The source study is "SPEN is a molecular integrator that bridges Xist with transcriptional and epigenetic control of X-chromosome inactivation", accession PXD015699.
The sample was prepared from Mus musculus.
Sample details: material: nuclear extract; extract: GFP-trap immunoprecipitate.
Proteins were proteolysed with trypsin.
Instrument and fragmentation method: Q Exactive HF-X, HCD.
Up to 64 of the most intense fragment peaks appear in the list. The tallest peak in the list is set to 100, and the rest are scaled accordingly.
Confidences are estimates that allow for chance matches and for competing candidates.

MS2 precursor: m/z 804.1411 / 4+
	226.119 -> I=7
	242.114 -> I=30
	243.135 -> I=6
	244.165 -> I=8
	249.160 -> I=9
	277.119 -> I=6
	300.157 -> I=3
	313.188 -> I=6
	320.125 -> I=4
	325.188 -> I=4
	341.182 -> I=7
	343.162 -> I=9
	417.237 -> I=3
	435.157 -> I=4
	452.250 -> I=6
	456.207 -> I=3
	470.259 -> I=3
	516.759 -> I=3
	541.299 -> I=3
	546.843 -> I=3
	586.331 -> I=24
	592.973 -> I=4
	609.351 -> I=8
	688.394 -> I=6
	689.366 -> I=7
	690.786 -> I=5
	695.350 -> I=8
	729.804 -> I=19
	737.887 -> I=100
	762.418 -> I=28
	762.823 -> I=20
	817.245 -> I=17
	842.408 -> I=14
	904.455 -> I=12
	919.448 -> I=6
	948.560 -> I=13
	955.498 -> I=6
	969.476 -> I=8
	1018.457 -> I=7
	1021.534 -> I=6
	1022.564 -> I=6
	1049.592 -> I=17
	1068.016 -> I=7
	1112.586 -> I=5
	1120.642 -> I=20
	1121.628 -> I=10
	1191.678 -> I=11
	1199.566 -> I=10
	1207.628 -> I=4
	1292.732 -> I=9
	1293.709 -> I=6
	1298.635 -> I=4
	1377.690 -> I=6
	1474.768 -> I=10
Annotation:
242.114 b3
313.188 a4
320.125 int. DFG
341.182 b4
343.162 int. AGVD
456.207 b5
609.351 y5
689.366 y12²⁺
695.350 y18³⁺
737.887 y13²⁺
904.455 y16²⁺
1022.564 y9
1377.690 y12
1474.768 y13
Proposed peptide: [Acetyl]-AAGVDFGDLELFEAFDPPEESTPKPVHTR [fairly high]
Modifications: acetylation on the N-terminus | Calculated mass: 3212.5302 Da | Error: +1.6 ppm | Matched intensity: 38% | Bond coverage: 9 of 28 | Residues the ladder does not order: A1-G3, F6-L11, F12-E13, A14-D16, P18-E20, S21-K24, P25-R29